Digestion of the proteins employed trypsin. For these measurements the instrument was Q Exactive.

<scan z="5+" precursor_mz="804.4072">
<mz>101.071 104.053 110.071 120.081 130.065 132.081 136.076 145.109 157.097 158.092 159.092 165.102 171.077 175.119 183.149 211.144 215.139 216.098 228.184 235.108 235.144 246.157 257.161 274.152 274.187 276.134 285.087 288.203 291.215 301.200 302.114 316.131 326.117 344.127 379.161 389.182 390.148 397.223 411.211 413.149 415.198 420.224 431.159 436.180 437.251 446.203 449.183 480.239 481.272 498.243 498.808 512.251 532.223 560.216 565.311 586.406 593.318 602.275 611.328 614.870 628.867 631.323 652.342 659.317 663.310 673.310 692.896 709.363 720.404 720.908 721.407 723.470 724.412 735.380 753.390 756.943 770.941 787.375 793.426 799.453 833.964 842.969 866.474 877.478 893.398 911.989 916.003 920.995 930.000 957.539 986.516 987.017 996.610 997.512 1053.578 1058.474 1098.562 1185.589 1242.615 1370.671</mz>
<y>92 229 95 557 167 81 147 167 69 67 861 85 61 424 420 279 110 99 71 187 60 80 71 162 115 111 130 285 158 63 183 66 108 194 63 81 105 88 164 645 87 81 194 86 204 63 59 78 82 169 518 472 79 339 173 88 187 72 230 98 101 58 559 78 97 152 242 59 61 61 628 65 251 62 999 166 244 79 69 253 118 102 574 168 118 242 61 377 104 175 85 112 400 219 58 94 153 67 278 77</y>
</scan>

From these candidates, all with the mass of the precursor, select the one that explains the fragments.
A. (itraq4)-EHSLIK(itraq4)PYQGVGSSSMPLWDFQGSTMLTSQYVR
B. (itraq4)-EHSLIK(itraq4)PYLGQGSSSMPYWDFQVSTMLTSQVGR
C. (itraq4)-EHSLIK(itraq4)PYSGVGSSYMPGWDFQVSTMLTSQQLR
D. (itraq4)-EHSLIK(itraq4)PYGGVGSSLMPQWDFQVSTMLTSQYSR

(itraq4)-EHSLIK(itraq4)PYQGVGSSSMPLWDFQGSTMLTSQYVR, option A. Series b and y, matched ions: 27 for A, 9 for B, 11 for C and 9 for D.

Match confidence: 0.99
Labelled peaks: 175.12: y1, 274.19: y2, 437.25: y3, 565.31: y4, 652.34: y5, 753.39: y6, 866.47: y7, 997.51: y8, 1098.56: y9, 1185.59: y10, 1242.62: y11, 1370.67: y12, 274.15: b1, 411.21: b2, 498.24: b3, 611.33: b4, 724.41: b5, 996.61: b6, 498.81: b6(2+), 628.87: b8(2+), 692.90: b9(2+), 721.41: b10(2+), 481.27: b10(3+), 770.94: b11(2+), 799.45: b12(2+), 842.97: b13(2+), 930.00: b15(2+), 158.09: y1-NH3, 257.16: y2-NH3, 420.22: y3-NH3, 735.38: y6-H2O, 593.32: b4-H2O, 833.96: b13-H2O(2+), 877.48: b14-H2O(2+), 921.00: b15-H2O(2+), 986.52: b16-H2O(2+), 246.16: a1, 157.10: internal GV, 183.15: internal PL-CO, 211.14: internal PL, 215.14: internal LT, 216.10: internal SQ, 276.13: internal FQ, 302.11: internal WD, 316.13: internal SMP, 379.16: internal SQY, 389.18: internal PYQ, 397.22: internal PLW, 415.20: internal LWD, 446.20: internal PYQG, 449.18: internal WDF, 512.25: internal PLWD, 586.41: internal SLIK(itraq4), 659.32: internal PLWDF, 787.38: internal PLWDFQ, 101.07: imm(Q), 104.05: imm(M), 110.07: imm(H), 120.08: imm(F), 136.08: imm(Y), 159.09: imm(W), 145.11: whole tag, 987.02: b16-H2O(2+) M+1